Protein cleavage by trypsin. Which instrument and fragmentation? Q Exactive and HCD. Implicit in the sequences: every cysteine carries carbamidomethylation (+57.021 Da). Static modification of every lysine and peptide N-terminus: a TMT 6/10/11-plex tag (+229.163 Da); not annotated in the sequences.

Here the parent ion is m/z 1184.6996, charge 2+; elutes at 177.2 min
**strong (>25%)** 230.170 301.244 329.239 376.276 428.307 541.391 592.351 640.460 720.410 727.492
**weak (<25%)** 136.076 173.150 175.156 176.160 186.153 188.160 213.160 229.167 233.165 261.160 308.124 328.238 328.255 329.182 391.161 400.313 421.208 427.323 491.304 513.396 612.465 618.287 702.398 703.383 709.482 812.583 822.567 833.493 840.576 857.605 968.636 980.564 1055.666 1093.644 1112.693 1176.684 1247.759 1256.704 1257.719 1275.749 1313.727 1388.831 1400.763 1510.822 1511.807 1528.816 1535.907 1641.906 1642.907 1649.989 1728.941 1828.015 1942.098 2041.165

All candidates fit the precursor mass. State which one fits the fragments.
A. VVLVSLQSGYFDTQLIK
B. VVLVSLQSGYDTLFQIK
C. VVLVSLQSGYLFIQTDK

Answer: C
Looking at matched b and y ions, we get 19 for A, 19 for B and 26 for C.

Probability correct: 99%
Fragment ions:
  136.08 immonium Y
  213.16 int. VL
  230.17 intact tag
  233.17 int. LF-CO
  261.16 int. LF
  301.24 a_1
  308.12 int. SGY
  329.18 int. SLQ
  329.24 b_1
  376.28 y_1
  400.31 a_2
  421.21 int. SGYL
  428.31 b_2
  491.30 y_2
  513.40 a_3
  541.39 b_3
  592.35 y_3
  612.47 a_4
  640.46 b_4
  702.40 y_4-H2O
  703.38 y_4-NH3
  709.48 b_5-H2O
  720.41 y_4
  727.49 b_5
  812.58 a_6
  822.57 b_6-H2O
  833.49 y_5
  840.58 b_6
  968.64 b_7
  980.56 y_6
  1055.67 b_8
  1093.64 y_7
  1112.69 b_9
  1247.76 a_10
  1256.70 y_8
  1275.75 b_10
  1313.73 y_9
  1388.83 b_11
  1400.76 y_10
  1510.82 y_11-H2O
  1511.81 y_11-NH3
  1528.82 y_11
  1535.91 b_12
  1641.91 y_12
  1642.91 y_12 M+1
  1728.94 y_13
  1828.02 y_14